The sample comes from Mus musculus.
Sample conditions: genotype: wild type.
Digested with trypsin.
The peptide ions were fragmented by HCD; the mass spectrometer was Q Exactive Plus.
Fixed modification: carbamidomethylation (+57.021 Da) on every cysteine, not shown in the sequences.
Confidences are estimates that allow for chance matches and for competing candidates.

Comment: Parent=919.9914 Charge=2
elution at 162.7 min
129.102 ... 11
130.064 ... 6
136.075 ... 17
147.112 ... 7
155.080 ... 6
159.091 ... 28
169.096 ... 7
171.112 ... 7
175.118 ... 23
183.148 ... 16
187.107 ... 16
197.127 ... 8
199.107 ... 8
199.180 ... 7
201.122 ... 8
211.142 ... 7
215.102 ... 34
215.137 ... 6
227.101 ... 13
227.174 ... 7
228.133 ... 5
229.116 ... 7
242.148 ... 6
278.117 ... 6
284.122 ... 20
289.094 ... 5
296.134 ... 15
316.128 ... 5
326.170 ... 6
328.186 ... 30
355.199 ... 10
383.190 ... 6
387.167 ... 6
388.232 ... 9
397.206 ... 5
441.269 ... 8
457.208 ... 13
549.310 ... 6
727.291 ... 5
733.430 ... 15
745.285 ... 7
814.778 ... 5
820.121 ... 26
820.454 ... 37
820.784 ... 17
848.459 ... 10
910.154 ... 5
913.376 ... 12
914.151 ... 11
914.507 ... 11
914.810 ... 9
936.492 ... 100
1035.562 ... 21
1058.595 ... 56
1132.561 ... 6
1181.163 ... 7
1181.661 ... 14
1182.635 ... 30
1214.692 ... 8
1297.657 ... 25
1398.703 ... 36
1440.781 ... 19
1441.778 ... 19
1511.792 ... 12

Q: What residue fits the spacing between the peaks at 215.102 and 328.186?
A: Here the gap is 113.084, a match for leucine or isoleucine (L/I) with its residue mass of 113.084.

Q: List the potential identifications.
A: DVLLTDFVPSMAVYIR
Est. probability: 0.99

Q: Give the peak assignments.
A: 136.075 (immonium Y), 175.118 (y1), 187.107 (a2), 215.102 (b2), 328.186 (b3), 387.167 (internal-PSMA), 441.269 (b4), 936.492 (y8), 1035.562 (y9), 1182.635 (y10), 1297.657 (y11), 1398.703 (y12), 1511.792 (y13)

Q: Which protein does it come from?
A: Dehydrogenase/reductase SDR family member 7B (Dhrs7b, Q99J47), residues 284 to 299.

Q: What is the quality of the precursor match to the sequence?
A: The expected m/z is 919.9897, making the error +1.9 ppm.

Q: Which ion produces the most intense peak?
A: m/z 936.492 is labelled y8, which refers to the last 8 residues (PSMAVYIR), charge 1+.